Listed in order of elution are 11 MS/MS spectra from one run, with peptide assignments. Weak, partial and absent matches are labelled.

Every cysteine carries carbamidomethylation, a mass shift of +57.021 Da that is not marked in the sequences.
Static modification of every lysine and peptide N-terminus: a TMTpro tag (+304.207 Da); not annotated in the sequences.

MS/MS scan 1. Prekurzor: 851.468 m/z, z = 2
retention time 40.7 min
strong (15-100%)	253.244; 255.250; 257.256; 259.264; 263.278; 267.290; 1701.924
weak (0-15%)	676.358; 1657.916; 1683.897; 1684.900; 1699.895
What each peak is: 676.358 (b3 +QQD) | 1701.924 (p)
Candidate: QQDGGTTGTTK (60%)
Neutral mass: 1700.921 Da

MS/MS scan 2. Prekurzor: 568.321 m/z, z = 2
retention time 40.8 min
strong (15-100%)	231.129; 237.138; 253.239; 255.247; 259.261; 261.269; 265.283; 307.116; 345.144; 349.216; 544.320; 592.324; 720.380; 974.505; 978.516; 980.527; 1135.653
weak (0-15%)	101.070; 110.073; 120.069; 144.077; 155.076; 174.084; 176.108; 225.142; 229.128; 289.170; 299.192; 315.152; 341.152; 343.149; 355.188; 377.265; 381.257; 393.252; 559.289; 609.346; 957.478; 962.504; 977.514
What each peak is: 544.320 (y4) | 592.324 (b3 +ATD) | 720.380 (b4 +Q) | 101.070 (immonium Q)
Candidate: ATDQLQR (90%)
Formula: C41[13C]7H83N13[15N]2O16; Backbone bonds with an ion: 2 of 6; Neutral mass: 1134.627 Da

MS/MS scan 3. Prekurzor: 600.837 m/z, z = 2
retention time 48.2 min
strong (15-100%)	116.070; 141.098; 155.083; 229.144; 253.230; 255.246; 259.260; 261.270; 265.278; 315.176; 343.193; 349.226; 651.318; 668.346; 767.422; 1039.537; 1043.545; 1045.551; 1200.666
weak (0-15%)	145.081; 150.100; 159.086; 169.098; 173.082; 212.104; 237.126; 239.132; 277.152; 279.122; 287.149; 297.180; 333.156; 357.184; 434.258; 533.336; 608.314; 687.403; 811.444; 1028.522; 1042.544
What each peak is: 668.346 (y8) | 767.422 (y9 +V) | 434.258 (b1 +E) | 533.336 (b2 +V) | 687.403 (b4 +PG) | 651.318 (y8-NH3) | 1200.666 (p)
Candidate: EVPGPAGGGR (90%)
Formula: C45[13C]7H86N14[15N]2O16; Backbone bonds with an ion: 3 of 9; Neutral mass: 1199.659 Da

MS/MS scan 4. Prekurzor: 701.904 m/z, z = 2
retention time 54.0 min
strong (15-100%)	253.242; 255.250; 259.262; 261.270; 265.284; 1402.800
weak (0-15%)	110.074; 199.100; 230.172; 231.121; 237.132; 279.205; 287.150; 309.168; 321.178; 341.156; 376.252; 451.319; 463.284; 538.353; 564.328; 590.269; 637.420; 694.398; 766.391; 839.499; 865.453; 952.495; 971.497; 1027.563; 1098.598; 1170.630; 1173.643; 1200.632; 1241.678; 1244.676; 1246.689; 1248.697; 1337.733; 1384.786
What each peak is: 451.319 (y1 +K) | 538.353 (y2 +S) | 637.420 (y3 +V) | 1027.563 (y7) | 376.252 (b1 +A) | 463.284 (b2 +S) | 564.328 (b3 +T) | 766.391 (b5 +SD) | 865.453 (b6 +V) | 952.495 (b7 +S) | 1402.800 (p)
Candidate: ASTSDVSK (90%)
Formula: C47[13C]14H105N11[15N]4O21; Backbone bonds with an ion: 6 of 7; Neutral mass: 1401.793 Da

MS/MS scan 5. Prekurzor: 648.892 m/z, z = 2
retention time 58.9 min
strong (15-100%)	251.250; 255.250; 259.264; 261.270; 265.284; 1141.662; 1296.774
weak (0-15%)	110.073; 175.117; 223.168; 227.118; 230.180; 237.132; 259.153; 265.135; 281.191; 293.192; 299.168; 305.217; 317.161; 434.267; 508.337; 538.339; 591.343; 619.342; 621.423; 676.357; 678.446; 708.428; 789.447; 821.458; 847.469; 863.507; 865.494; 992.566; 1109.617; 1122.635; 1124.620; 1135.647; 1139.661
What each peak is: 508.337 (y2 +GK) | 621.423 (y3 +L) | 678.446 (y4 +G) | 619.342 (b3 +EGQ) | 676.357 (b4 +G) | 789.447 (b5 +L) | 591.343 (a3) | 1296.774 (p)
Candidate: EGQGLGK (90%)
Formula: C44[13C]14H99N11[15N]4O17; Backbone bonds with an ion: 3 of 6; Neutral mass: 1295.769 Da

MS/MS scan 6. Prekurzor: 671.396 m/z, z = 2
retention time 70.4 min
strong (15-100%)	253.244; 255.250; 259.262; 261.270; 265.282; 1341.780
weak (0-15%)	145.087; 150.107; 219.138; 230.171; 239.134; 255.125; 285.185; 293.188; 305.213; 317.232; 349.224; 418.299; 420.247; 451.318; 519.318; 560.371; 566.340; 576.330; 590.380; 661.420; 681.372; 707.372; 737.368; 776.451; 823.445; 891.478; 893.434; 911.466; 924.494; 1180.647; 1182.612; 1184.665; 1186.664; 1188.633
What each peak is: 451.318 (y1 +K) | 566.340 (y2 +D) | 681.372 (y3 +D) | 823.445 (y5 +AA) | 924.494 (y6 +T) | 418.299 (b1 +L) | 590.380 (b3 +TA) | 661.420 (b4 +A) | 776.451 (b5 +D) | 891.478 (b6 +D) | 1341.780 (p) | 305.213 (whole tag)
Candidate: LTAADDK (90%)
Formula: C46[13C]14H102N10[15N]4O19; Backbone bonds with an ion: 6 of 6; Neutral mass: 1340.777 Da

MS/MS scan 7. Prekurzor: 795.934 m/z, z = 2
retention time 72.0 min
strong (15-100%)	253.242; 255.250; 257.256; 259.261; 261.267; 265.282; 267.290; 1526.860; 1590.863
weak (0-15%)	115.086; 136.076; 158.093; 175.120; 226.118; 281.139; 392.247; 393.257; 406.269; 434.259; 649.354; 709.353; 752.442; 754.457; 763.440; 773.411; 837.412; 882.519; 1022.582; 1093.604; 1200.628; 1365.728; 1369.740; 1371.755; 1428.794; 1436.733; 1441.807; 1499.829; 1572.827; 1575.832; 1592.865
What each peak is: 175.120 (y1 +R) | 754.457 (y6) | 882.519 (y7 +Q) | 434.259 (b1 +E) | 709.353 (b4 +AGM[+15.9949]) | 837.412 (b5 +Q) | 158.093 (y1-NH3) | 1022.582 (y9-CH4SO) | 773.411 (b5-CH4SO) | 1590.863 (p)
Candidate: EAGM[+15.9949]QPQLQIR (90%)
Formula: C61[13C]7H116N18[15N]2O21S; Backbone bonds with an ion: 4 of 10; Neutral mass: 1589.853 Da

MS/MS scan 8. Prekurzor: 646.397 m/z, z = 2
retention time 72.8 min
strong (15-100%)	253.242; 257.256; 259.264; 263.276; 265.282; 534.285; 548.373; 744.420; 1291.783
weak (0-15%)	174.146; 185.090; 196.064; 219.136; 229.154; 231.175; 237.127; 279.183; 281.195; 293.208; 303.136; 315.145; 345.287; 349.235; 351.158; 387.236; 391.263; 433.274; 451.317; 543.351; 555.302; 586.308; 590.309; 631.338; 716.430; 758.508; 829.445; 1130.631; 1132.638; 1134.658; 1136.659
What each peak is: 451.317 (y1 +K) | 548.373 (y2 +P) | 744.420 (b5) | 716.430 (a5) | 1291.783 (p)
Candidate: AEPAAPK (50%)
Neutral mass: 1290.779 Da

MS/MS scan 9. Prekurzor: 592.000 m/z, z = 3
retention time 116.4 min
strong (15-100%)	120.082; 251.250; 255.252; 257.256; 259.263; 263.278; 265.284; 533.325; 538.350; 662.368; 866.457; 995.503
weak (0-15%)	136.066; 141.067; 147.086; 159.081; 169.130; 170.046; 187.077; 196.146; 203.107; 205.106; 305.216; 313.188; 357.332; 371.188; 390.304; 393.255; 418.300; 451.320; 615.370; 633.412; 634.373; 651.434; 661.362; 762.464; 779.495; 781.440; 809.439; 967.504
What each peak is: 451.320 (y1 +K) | 538.350 (y2 +S) | 651.434 (y3 +L) | 779.495 (y4 +Q) | 418.300 (b1 +L) | 533.325 (b2 +D) | 662.368 (b3 +E) | 809.439 (b4 +F) | 866.457 (b5 +G) | 995.503 (b6 +E) | 762.464 (y4-NH3) | 390.304 (a1) | 634.373 (a3) | 781.440 (a4) | 967.504 (a6) | 120.082 (immonium F) | 305.216 (whole tag)
Candidate: LDEFGEQLSK (99%)
Formula: C67[13C]14H130N14[15N]4O25; Backbone bonds with an ion: 9 of 9; Neutral mass: 1772.978 Da

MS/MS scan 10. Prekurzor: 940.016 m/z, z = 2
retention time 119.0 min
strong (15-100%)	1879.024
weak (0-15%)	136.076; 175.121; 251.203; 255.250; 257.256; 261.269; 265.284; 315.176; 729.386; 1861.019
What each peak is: 175.121 (y1 +R) | 729.386 (y6) | 1879.024 (p) | 136.076 (immonium Y)
Candidate: DLYVNIQPLQESR (60%)
Neutral mass: 1878.017 Da

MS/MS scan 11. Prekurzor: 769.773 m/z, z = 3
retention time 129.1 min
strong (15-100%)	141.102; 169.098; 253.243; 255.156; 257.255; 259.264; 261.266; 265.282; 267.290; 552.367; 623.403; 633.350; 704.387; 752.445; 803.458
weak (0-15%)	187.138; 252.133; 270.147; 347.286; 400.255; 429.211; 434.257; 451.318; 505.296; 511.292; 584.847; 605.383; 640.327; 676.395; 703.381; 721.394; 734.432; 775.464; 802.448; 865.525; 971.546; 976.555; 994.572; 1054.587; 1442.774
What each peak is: 451.318 (y1 +K) | 552.367 (y2 +T) | 623.403 (y3 +A) | 752.445 (y4 +E) | 865.525 (y5 +L) | 994.572 (y6 +E) | 434.257 (b1 +E) | 505.296 (b2 +A) | 633.350 (b3 +Q) | 704.387 (b4 +A) | 803.458 (b5 +V) | 971.546 (b7 +PA) | 1442.774 (b11) | 734.432 (y4-H2O) | 976.555 (y6-H2O) | 1054.587 (b8-H2O) | 676.395 (a4) | 775.464 (a5) | 141.102 (int. PA-CO) | 169.098 (int. PA) | 640.327 (int. PATLQE)
Candidate: EAQAVPATLQELEATK (99%)
Formula: C89[13C]14H173N21[15N]4O33; Backbone bonds with an ion: 12 of 15; Neutral mass: 2306.297 Da

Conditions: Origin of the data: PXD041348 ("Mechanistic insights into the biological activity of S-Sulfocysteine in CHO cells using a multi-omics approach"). The sample originates from Cricetulus griseus. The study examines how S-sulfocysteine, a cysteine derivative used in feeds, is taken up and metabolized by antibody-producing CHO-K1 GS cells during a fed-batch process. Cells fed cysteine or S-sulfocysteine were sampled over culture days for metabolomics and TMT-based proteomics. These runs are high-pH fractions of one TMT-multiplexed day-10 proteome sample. Conditions of this sample: run type: fraction series; strain: CHO-K1 GS; material: cells; extract: tryptic peptides, high pH reversed-phase fraction; fraction: fraction 2. Digestion enzyme: trypsin. Instrument used: timsTOF Pro.